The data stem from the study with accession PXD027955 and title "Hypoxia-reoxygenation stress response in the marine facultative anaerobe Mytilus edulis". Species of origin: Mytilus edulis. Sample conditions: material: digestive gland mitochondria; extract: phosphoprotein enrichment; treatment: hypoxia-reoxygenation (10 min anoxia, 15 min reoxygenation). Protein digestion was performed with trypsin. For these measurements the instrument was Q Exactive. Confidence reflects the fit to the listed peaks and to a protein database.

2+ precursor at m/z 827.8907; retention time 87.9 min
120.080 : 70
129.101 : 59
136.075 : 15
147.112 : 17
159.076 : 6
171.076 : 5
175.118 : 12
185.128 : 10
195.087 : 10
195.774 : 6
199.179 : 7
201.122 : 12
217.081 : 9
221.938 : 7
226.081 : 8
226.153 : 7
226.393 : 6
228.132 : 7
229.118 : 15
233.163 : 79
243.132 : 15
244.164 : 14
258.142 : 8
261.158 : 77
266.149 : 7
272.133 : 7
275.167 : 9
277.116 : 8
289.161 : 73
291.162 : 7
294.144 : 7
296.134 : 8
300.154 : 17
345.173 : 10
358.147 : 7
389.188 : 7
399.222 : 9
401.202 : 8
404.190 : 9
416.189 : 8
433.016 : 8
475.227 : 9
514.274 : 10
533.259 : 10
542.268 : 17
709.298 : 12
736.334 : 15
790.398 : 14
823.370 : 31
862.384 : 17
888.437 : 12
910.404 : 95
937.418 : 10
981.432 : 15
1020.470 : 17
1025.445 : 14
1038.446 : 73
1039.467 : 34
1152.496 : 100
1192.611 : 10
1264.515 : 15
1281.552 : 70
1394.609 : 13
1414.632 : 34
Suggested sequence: FLLENGASSNFADNR
Reliability: very strong, 99%
Molecular formula: C71H107N21O25 | Precursor mass error: -4.7 ppm | Intensity explained: 59% | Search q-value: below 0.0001 | Taxon: Mytilus edulis | Measured neutral mass: 1653.767 Da | Residues the ladder does not order: F1-L2, N10-F11
Peak labels: Imm-F 120.080, int. AS 159.076, y1 175.118, a2 233.163, int. LE 243.132, b2 261.158, y2-17 272.133, y2 289.161, y3 404.190, y4 475.227, y6 736.334, y7 823.370, y8 910.404, y9 981.432, y10 1038.446, y11 1152.496, y12-17 1264.515, y12 1281.552, y13 1394.609